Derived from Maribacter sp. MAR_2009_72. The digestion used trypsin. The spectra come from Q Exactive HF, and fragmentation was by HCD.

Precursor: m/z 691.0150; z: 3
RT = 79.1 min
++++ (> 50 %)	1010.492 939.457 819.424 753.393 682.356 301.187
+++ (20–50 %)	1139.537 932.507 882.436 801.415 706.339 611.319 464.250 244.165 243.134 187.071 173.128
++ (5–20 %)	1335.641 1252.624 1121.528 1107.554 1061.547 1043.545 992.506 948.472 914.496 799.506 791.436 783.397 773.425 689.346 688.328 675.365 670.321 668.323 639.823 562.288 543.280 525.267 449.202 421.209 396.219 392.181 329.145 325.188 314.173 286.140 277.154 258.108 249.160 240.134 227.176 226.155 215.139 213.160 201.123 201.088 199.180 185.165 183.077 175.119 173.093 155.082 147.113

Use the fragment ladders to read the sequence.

Precursor at m/z 691.0150 and 3+, hence neutral mass 2070.023 Da.

The y ladder begins at 19.018 (water plus a proton) and is read from the C-terminus:
y1 147.113: +128.095 = K
y2 244.165: +97.052 = P
y3 301.187: +57.022 = G
y4 464.250: +163.063 = Y
y5 611.319: +147.069 = F
y6 682.356: +71.037 = A
y7 753.393: +71.037 = A
y8 882.436: +129.043 = E
y9 939.457: +57.021 = G
y10 1010.492: +71.035 = A
y11 1139.537: +129.045 = E
y12 1252.624: +113.087 = L/I
The gap from the last y ion to the whole peptide (MH+) is 818.41, which corresponds to an unassigned stretch

b ions: N-terminus first, starting mass one proton (1.007):
b ion 543.280: +542.273 = an unassigned stretch
b ion 706.339: +163.059 = Y
b ion 819.424: +113.085 = L/I
b ion 932.507: +113.083 = L/I
b ion 1061.547: +129.040 = E

What the steps support is <gap 542.273>YLLEAGEAAFYGPK; they leave the rest open. Any L could be I.

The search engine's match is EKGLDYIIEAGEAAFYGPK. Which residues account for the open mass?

542.273 Da is EKGLD, whose residues add up to 542.270.
Calculated mass 2070.031 Da; observed 2070.023 Da.

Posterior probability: 99%
Labelled peaks: 147.113: y1 | 244.165: y2 | 301.187: y3 | 464.250: y4 | 611.319: y5 | 682.356: y6 | 753.393: y7 | 882.436: y8 | 939.457: y9 | 1010.492: y10 | 1139.537: y11 | 1252.624: y12 | 543.280: b5 | 706.339: b6 | 819.424: b7 | 932.507: b8 | 1061.547: b9 | 226.155: y2-H2O | 1121.528: y11-H2O | 240.134: b2-H2O | 525.267: b5-H2O | 688.328: b6-H2O | 801.415: b7-H2O | 914.496: b8-H2O | 1043.545: b9-H2O | 155.082: internal GP | 173.093: internal EA-CO | 183.077: internal EA-H2O | 187.071: internal GE | 199.180: internal II-CO | 201.088: internal EA | 215.139: internal IE-CO | 227.176: internal II | 243.134: internal IE | 249.160: internal YI-CO | 258.108: internal EAG | 277.154: internal YI | 286.140: internal GLD | 314.173: internal IEA | 329.145: internal AGEA | 392.181: internal LDY | 449.202: internal GLDY